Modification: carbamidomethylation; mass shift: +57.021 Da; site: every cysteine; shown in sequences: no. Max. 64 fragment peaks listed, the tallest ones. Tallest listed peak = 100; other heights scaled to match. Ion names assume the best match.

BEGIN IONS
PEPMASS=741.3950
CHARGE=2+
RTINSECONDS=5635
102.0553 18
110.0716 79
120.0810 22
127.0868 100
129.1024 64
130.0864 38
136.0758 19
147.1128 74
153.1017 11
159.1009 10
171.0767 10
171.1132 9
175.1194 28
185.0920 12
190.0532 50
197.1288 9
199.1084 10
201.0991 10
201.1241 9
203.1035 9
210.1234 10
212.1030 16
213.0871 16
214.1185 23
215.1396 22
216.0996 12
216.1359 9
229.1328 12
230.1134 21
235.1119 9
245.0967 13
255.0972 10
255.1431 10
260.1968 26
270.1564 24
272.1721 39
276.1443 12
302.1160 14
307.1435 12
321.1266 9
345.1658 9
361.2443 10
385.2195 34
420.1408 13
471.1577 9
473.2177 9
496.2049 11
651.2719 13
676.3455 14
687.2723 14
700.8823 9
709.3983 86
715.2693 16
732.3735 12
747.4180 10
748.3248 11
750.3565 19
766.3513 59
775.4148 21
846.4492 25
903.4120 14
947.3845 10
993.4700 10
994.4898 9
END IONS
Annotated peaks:
| m/z | ion |
|---|---|
| 129.1024 | y1-H2O |
| 130.0864 | y1-NH3 |
| 136.0758 | imm Y |
| 147.1128 | y1 |
| 260.1968 | y2 |
| 361.2443 | y3 |
| 385.2195 | b3 |
| 676.3455 | b5 |
| 709.3983 | precursor-CH4SO++ |
| 747.4180 | a6 |
| 775.4148 | b6 |
| 846.4492 | b7 |
Best hit: RLDYQVAM(+15.99)QTLK, probability 99%
Chemical formula: C64H108N18O20S; Share of listed intensity explained: 31%; Bond coverage: 7 of 11; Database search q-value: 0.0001; Order not fixed by the main ion series: R1-D3, Y4-Q5, M8-Q9

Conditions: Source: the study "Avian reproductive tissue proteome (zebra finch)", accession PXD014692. The sample was sourced from Taeniopygia guttata. Experimental condition: run type: fraction series; extract: RIPA buffer protein extract, SDS-PAGE in-gel tryptic digest. Cleaved with trypsin. How were the spectra acquired? On Q Exactive, using HCD.